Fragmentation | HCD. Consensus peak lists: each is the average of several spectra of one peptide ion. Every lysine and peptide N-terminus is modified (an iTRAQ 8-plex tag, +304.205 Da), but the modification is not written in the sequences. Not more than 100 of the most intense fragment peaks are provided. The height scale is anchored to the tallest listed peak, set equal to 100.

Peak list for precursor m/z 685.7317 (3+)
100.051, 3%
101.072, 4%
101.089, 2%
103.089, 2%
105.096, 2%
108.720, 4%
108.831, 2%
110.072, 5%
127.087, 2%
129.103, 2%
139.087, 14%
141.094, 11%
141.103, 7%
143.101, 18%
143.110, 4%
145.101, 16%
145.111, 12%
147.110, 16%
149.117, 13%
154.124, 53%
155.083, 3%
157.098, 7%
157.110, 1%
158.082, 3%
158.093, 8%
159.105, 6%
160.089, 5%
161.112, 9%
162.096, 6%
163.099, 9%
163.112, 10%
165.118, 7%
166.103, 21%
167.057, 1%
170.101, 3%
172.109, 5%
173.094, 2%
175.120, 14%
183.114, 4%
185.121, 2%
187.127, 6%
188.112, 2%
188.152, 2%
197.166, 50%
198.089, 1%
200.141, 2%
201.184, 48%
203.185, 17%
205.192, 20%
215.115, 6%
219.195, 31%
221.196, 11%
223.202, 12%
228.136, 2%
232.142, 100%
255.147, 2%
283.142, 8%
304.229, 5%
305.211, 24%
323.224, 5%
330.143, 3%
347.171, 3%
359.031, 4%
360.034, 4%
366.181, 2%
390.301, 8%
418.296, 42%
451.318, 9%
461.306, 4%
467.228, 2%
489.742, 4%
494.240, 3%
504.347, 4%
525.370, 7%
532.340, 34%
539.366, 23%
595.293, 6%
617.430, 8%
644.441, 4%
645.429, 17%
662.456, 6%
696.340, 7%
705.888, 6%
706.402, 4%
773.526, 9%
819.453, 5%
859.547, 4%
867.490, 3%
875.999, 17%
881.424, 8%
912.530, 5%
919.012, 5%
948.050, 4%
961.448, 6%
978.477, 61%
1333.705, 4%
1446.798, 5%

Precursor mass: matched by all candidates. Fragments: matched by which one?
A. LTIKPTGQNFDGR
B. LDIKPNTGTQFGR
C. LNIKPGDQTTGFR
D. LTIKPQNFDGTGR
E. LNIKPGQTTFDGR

The peptide is LNIKPGQTTFDGR (E). Counting the matched b and y ions gives 7 for A, 6 for B, 11 for C, 6 for D and 16 for E.

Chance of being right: 99%
Fragment ions: y1+ 175.120, y2+ 232.142, y3+ 347.171, y4+ 494.240, y5+ 595.293, y6+ 696.340, y8+ 881.424, y9+ 978.477, y9++ 489.742, y10++ 705.888, y12++ 819.453, b1+ 418.296, b2+ 532.340, b3+ 645.429, b4++ 539.366, b11++ 912.530, y1-H2O+ 157.110, y1-NH3+ 158.093, y2-NH3+ 215.115, y3-NH3+ 330.143, y9-NH3+ 961.448, a1+ 390.301, a2+ 504.347, a3+ 617.430, internal PGQ 283.142, Q immonium 101.072, cleaved tag 305.211, y10++ M+1 706.402